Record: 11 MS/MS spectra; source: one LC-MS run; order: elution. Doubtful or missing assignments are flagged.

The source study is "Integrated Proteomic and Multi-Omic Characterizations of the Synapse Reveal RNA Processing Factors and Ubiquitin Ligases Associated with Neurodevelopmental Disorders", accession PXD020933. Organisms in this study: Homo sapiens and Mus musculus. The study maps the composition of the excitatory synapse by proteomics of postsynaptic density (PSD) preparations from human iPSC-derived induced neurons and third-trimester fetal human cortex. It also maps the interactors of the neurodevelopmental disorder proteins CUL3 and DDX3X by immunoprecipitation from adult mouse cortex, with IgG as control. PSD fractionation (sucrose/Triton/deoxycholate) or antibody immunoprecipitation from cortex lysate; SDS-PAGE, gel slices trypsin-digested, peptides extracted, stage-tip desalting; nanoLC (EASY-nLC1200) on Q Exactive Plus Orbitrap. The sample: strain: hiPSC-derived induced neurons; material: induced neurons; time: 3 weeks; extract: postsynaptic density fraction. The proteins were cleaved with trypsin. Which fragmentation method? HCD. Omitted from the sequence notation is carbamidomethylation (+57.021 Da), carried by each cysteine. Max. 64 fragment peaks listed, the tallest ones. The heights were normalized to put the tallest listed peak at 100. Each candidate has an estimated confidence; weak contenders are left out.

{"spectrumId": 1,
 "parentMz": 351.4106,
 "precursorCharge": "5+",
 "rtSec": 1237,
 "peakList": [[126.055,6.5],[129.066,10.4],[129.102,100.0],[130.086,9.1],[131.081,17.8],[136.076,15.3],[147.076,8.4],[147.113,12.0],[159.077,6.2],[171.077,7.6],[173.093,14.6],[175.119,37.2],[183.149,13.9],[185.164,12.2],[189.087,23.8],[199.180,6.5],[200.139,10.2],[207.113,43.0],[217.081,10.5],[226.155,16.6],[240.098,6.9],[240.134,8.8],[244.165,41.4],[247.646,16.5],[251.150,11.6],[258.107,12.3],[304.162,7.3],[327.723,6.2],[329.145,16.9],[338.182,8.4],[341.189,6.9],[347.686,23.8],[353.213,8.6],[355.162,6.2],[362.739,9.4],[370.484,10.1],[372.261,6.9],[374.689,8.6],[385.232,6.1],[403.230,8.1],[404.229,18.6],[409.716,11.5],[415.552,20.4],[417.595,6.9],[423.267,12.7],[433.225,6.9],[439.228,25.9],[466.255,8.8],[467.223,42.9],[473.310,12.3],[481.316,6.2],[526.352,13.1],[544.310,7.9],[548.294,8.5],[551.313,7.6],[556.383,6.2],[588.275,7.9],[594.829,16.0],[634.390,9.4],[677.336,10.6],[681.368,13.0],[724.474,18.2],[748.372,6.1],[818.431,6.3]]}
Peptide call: SSTPLSEAKKPAALKPK
Estimated confidence: 90%
Peak annotations:
129.102	y1-18
130.086	y1-17
147.076	a2
147.113	y1
226.155	y2-18
244.165	y2
258.107	b3-18
355.162	b4-18
362.739	y7^2+
372.261	y3
423.267	y12^3+
526.352	y10^2+
556.383	y5
634.390	y12^2+
724.474	y7

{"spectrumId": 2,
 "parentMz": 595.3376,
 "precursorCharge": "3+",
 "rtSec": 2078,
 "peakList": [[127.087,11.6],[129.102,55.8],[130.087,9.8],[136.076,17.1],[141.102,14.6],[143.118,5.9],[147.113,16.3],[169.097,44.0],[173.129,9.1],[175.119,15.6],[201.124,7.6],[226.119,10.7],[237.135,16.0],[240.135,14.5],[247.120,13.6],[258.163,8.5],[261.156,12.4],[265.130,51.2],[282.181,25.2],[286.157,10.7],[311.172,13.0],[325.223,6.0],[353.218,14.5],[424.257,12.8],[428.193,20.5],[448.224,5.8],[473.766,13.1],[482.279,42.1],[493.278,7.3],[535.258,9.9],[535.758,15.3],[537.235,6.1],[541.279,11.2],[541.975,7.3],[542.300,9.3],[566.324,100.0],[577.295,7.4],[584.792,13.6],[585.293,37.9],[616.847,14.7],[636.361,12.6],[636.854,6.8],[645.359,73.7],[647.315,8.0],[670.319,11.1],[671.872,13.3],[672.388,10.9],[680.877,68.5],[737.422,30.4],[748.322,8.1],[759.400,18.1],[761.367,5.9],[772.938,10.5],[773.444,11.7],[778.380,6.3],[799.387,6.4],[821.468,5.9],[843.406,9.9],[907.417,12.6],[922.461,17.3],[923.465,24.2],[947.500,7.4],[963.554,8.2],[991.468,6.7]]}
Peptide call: AAPALAGTPAPPAGAARPAR
Estimated confidence: 90%
Peak annotations:
141.102	int AP-28
169.097	int AP
175.119	y1
226.119	int PAG
240.135	b3
282.181	int PAL
311.172	b4
353.218	int APAL
424.257	b5
473.766	y10-17^2+
482.279	y10^2+
566.324	y12^2+
616.847	y13^2+
645.359	y14^2+
671.872	y15-18^2+
680.877	y15^2+
737.422	y16^2+
772.938	y17^2+
773.444	y17^2+ 13C
963.554	y10

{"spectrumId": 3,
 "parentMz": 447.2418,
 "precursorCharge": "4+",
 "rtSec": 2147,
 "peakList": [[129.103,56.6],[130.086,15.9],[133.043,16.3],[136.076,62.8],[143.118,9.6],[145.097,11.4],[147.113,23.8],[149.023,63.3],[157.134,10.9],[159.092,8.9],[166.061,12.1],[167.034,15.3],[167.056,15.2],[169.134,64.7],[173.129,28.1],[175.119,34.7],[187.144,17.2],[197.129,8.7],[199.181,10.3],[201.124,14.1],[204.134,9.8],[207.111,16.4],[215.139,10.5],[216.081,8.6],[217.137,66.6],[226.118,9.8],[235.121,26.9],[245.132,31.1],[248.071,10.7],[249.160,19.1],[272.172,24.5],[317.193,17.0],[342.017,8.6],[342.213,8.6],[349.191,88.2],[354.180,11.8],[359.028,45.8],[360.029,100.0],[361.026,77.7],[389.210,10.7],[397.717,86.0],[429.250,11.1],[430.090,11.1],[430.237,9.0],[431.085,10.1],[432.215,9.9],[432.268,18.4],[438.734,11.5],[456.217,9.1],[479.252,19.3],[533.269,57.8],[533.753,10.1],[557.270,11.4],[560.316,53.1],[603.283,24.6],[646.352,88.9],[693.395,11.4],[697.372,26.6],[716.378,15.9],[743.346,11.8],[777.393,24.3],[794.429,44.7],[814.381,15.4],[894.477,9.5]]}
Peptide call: NKVTCLLYPHQVSAR
Estimated confidence: 99%
Peak annotations:
133.043	imm(C(cam))
136.076	imm(Y)
175.119	y1
226.118	b2-17
342.213	b3
349.191	y6^2+
389.210	y7-17^2+
397.717	y7^2+
479.252	y8^2+
560.316	y5
697.372	y6
716.378	b6
777.393	y7-17
794.429	y7

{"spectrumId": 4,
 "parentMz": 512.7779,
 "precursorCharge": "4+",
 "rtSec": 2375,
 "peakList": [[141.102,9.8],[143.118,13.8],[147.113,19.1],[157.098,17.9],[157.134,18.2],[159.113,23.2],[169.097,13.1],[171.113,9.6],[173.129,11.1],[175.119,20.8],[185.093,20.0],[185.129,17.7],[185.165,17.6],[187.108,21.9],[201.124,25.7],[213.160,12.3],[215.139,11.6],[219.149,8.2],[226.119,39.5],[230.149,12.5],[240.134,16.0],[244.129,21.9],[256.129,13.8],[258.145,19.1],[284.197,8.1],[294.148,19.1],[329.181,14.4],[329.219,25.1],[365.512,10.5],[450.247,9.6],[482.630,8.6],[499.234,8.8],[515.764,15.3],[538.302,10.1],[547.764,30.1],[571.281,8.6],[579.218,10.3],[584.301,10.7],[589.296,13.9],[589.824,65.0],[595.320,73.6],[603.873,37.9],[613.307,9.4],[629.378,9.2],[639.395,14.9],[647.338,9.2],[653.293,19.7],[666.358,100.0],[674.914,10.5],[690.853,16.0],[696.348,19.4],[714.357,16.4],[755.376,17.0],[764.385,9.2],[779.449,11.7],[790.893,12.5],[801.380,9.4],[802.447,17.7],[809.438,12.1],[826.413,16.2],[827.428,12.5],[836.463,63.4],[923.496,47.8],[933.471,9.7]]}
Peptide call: VLALAAESDPNVRTEGHLR
Estimated confidence: 99%
Peak annotations:
175.119	y1
185.165	a2
213.160	b2
284.197	b3
589.824	y10^2+
647.338	y11^2+
690.853	y12^2+
755.376	y13^2+
790.893	y14^2+
826.413	y15^2+

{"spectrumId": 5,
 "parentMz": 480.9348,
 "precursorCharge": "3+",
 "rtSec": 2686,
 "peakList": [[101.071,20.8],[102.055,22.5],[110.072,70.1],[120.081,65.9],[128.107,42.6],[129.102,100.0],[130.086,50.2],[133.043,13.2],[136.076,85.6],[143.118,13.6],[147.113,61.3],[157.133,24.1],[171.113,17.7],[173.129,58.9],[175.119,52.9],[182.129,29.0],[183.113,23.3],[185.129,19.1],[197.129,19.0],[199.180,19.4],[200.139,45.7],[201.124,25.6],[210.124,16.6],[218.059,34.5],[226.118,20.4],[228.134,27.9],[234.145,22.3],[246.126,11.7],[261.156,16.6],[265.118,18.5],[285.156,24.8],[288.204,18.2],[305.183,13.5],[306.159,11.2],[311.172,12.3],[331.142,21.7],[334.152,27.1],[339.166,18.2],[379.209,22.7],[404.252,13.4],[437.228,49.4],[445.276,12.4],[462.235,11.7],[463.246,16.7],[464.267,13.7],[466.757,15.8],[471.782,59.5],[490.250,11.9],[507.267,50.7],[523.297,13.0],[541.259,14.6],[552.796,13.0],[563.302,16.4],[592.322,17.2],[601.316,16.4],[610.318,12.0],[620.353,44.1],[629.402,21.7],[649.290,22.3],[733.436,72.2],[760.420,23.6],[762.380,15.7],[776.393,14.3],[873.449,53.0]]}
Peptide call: LGNLAVPADEKWK
Estimated confidence: 90%
Peak annotations:
102.055	imm(E)
129.102	y1-18
130.086	y1-17
143.118	a2
147.113	y1
171.113	b2
285.156	b3
437.228	y7^2+
776.393	y6
873.449	y7
Probable co-eluting peptide: QVIIQGFR, charge 2, m/z 480.79; its peaks: y1 175.119, b2 228.134, y3 379.209, y4 507.267, y5 620.353, y6 733.436

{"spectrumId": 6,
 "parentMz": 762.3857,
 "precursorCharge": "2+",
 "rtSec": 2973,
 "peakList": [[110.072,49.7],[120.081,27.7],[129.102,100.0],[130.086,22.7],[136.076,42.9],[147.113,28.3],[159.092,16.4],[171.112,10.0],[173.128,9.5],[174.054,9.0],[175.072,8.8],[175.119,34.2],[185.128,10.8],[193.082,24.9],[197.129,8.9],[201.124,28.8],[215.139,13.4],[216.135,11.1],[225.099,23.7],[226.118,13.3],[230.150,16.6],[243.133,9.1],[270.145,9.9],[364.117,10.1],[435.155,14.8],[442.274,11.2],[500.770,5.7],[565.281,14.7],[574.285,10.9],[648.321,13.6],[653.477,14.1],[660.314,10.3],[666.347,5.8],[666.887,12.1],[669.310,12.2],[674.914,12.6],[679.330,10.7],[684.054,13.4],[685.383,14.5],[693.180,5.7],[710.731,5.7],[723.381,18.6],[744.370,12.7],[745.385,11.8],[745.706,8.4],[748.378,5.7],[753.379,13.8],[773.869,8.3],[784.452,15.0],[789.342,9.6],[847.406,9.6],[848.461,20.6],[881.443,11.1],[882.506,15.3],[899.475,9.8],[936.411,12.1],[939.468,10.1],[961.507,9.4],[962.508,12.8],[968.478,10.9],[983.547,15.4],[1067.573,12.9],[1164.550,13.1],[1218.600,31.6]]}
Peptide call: SKLEQVVDTM[Oxidation]ALSS
Estimated confidence: 99%
Peak annotations:
175.072	y2-18
193.082	y2
216.135	b2
500.770	b9^2+
565.281	b10-18^2+
574.285	b10^2+
666.347	b12^2+
685.383	b6
753.379	p-18^2+
784.452	b7
899.475	b8
1218.600	b11

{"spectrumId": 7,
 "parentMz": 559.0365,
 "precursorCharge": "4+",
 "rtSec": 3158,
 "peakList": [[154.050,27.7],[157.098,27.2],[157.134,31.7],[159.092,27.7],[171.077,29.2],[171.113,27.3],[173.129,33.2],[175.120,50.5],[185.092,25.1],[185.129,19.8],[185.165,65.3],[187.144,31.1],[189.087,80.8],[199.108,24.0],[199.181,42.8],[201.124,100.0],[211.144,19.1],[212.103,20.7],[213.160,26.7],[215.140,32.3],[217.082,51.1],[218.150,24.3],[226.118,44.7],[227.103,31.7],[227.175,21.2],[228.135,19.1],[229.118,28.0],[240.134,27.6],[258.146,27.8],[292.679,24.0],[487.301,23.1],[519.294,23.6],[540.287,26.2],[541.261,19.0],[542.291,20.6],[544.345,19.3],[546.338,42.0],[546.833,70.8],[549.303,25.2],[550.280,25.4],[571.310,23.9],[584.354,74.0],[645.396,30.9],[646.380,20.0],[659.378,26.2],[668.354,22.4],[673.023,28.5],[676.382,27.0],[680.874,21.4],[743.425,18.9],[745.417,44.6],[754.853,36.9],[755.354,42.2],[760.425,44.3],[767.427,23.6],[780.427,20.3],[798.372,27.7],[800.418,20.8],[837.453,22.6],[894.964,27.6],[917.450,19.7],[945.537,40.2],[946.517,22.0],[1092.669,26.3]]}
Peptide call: SEDLDNSIDKTEAGIKELQK
Estimated confidence: 90%
Peak annotations:
189.087	a2
217.082	b2
258.146	y2-17
645.396	y5
673.023	y18^3+
780.427	y14^2+
837.453	y15^2+
894.964	y16^2+

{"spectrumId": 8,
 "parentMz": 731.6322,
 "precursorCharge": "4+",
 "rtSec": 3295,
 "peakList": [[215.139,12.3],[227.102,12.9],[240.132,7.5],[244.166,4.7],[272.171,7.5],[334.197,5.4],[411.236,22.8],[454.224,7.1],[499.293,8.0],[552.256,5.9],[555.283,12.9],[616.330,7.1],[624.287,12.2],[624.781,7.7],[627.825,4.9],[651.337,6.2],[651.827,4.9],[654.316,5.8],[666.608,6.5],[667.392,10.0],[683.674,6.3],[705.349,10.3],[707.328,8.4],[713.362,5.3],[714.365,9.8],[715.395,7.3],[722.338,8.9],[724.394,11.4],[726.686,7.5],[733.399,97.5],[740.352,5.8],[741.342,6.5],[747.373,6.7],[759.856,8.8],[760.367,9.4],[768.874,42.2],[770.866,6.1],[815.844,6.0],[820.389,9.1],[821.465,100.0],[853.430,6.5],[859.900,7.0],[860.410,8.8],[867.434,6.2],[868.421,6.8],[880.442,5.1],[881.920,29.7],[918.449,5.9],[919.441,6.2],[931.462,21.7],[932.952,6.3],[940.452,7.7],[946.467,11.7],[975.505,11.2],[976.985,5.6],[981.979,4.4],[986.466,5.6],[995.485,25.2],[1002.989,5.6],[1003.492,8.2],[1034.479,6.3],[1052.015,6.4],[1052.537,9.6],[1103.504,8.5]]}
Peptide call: HGSGESSAPLRVETQPEVQLPGPAPNLR
Estimated confidence: 45%
Next best: HGSGESSAPLRVETQPEVQLPGPAPNIR (confidence 45%)
Peak annotations for the first candidate:
334.197	y6^2+
411.236	y8^2+
499.293	y4
654.316	b13^2+
667.392	y6
759.856	b15-18^2+
760.367	b15-17^2+
768.874	b15^2+
821.465	y8
881.920	b17^2+
931.462	b18^2+
986.466	b19-18^2+
995.485	b19^2+
1052.015	b20^2+

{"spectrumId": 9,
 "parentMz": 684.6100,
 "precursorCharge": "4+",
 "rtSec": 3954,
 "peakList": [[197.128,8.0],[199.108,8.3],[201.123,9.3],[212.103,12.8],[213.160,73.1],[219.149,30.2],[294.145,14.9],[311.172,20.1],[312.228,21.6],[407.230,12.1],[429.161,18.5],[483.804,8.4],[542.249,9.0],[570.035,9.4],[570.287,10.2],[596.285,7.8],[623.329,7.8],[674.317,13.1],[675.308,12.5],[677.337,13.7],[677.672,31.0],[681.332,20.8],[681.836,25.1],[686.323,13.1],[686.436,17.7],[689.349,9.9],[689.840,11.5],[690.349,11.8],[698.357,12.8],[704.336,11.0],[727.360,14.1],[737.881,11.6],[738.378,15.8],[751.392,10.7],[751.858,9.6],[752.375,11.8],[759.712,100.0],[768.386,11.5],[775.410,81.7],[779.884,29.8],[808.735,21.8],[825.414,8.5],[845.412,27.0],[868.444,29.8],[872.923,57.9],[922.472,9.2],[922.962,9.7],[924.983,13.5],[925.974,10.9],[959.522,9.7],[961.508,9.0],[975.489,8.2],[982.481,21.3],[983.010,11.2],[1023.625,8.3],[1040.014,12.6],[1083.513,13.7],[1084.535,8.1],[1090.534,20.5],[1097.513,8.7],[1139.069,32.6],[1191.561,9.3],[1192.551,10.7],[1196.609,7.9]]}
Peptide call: LVVFPTDDISLKCEASGKPEVQFR
Estimated confidence: 90%
Peak annotations:
199.108	int PT
201.123	int IS
213.160	b2
312.228	b3
429.161	int PTDD
542.249	int PTDDI
704.336	y12^2+
727.360	y19^3+
759.712	y20^3+
768.386	y13^2+
775.410	y6
808.735	y21^3+
868.444	y15^2+
924.983	y16^2+
1040.014	y18^2+
1090.534	y19^2+
1139.069	y20^2+

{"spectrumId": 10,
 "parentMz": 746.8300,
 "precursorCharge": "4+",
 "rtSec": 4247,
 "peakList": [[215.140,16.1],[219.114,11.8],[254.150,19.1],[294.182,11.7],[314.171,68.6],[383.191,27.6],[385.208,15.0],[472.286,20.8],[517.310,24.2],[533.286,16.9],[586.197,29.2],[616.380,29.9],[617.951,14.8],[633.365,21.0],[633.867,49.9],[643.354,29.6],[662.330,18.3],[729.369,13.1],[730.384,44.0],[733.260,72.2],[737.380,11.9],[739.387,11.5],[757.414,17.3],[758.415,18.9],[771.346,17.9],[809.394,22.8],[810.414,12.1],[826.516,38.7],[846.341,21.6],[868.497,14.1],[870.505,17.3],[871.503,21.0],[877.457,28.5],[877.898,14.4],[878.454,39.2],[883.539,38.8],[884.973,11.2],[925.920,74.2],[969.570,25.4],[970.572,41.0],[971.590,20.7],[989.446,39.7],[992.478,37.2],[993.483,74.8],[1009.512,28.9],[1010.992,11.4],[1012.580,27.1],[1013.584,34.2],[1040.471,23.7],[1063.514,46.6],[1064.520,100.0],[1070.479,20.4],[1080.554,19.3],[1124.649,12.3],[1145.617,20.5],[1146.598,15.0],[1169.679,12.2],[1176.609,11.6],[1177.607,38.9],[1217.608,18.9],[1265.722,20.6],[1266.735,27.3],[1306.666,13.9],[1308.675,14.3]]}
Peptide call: HGM[Oxidation]DEFISSNPCNFDHASLFEMVQR
Estimated confidence: 90%
Peak annotations:
533.286	y4
586.197	b5
662.330	y5
733.260	b6
809.394	y6
846.341	b7
925.920	y15^2+
992.478	y8-17
1009.512	y8
1063.514	y9-17
1080.554	y9
1217.608	y10

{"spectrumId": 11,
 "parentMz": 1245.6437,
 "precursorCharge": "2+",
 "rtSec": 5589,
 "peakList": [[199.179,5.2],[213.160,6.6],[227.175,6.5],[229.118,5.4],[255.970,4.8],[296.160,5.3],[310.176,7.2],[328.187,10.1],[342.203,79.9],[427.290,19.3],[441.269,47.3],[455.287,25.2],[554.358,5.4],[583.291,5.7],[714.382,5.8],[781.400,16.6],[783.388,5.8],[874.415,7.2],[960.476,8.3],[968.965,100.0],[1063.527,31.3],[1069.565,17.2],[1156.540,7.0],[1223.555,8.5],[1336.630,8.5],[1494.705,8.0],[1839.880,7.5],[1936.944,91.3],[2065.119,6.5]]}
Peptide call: ILDIVPPTFSALCPANPTCIYK
Estimated confidence: 99%
Peak annotations:
199.179	a2
213.160	int IV
227.175	b2
229.118	int LD
296.160	int PPT
310.176	y2
328.187	int DIV
342.203	b3
427.290	a4
441.269	int LDIV
455.287	b4
554.358	b5
583.291	y4
781.400	y6
968.965	y17^2+
1063.527	y9
1223.555	y10
1336.630	y11
1494.705	y13
1839.880	y16
1936.944	y17